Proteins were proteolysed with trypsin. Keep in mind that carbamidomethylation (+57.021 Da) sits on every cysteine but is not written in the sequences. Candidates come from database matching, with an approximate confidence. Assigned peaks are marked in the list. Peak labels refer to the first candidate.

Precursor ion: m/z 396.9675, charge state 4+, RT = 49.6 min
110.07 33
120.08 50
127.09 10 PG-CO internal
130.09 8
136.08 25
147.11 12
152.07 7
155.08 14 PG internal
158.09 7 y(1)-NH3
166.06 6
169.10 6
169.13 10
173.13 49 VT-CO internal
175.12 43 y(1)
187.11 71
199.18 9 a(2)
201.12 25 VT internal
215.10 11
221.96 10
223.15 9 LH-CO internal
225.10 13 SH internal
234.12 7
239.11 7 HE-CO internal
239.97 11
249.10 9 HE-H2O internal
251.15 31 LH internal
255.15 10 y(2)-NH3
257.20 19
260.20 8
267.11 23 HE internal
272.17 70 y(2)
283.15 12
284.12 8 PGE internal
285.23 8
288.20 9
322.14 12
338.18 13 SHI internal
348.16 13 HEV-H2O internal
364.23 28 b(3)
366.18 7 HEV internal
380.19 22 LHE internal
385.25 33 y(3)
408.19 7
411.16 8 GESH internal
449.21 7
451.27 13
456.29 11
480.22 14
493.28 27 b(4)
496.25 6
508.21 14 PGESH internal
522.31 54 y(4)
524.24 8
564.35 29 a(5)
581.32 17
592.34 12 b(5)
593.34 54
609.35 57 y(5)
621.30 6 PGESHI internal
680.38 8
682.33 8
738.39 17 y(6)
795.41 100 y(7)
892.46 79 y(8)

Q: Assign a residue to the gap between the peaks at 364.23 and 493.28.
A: gap=129.05; residue=glutamate (E); residue mass=129.04

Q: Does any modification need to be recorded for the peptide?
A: No, none.

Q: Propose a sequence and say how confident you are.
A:
1. LLHEVTPGESHIPR [98%]